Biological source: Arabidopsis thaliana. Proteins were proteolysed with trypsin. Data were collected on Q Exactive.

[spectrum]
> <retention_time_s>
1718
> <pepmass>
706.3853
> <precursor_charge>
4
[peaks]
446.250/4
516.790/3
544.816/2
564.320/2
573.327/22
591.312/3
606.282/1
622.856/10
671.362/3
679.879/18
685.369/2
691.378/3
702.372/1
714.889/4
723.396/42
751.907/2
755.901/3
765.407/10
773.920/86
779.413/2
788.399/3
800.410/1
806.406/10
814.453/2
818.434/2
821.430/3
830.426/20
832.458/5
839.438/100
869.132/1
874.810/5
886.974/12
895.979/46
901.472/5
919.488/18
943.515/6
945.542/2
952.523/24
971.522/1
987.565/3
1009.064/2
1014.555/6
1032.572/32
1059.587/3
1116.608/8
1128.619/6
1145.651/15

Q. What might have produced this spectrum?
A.
1. TVDFKNTLLIMTSNVGSSVIEKGGRR (0.99)

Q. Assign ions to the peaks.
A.
mz,ion
516.790,b9 2+
544.816,y10 2+
573.327,b10 2+
591.312,b5
622.856,y12 2+
671.362,y13-NH3 2+
679.879,y13 2+
685.369,y6-NH3
723.396,y14 2+
765.407,y15-NH3 2+
773.920,y15 2+
788.399,b7-H2O
806.406,b7
874.810,y24 3+
886.974,y17-H2O 2+
895.979,y17 2+
901.472,b8-H2O
919.488,b8
943.515,y18-H2O 2+
952.523,y18 2+
1009.064,y19 2+
1014.555,b9-H2O
1032.572,b9
1059.587,y20 2+
1116.608,y21 2+
1128.619,b10-NH3
1145.651,b10

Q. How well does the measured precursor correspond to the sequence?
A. Error in ppm: 0.0 (calculated m/z 706.3853).